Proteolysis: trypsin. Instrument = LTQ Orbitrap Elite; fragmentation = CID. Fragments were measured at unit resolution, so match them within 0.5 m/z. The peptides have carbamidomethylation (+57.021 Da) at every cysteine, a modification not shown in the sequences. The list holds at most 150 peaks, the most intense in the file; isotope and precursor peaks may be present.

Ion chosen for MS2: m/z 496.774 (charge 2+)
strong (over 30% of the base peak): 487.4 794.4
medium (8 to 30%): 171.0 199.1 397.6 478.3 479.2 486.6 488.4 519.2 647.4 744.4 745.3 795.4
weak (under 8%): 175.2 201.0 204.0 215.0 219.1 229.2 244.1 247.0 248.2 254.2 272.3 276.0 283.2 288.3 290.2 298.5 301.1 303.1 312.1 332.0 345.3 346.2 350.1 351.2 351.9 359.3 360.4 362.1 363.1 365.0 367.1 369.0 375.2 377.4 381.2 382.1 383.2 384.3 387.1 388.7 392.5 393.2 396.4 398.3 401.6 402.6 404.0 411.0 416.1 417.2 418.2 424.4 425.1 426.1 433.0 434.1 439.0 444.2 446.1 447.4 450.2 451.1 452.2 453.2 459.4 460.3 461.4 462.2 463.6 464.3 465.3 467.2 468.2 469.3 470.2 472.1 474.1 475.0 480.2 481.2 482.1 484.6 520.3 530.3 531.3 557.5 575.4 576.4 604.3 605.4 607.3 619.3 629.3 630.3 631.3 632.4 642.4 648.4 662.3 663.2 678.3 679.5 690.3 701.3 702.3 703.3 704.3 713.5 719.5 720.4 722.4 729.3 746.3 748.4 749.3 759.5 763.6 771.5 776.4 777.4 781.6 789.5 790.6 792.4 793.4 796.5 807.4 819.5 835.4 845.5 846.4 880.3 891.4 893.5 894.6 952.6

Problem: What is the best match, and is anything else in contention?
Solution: VVFQTDVGK
Chance of being right: 0.99
Competing matches: n/a

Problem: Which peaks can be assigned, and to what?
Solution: 794.4 is y7 | 487.4 is precursor-H2O++ | 397.6 is y7++ | 795.4 is y7 isotope | 199.1 is b2 | 171.0 is a2 | 647.4 is y6 | 519.2 is y5 | 474.1 is b4 | 629.3 is y6-H2O | 346.2 is b3 | 789.5 is b7 | 303.1 is y3 | 690.3 is b6 | 893.5 is y8 | 418.2 is y4 | 575.4 is b5 | 776.4 is y7-H2O | 648.4 is y6 isotope | 790.6 is b7 isotope | 520.3 is y5 isotope | 894.6 is y8 isotope | 576.4 is b5 isotope

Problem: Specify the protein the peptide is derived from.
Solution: protein-serine/threonine phosphatase (HNR31_000809, A0A7V9Z4S9), residues 3 to 11.

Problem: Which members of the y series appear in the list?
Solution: y3, y4, y5, y6, y7 and y8.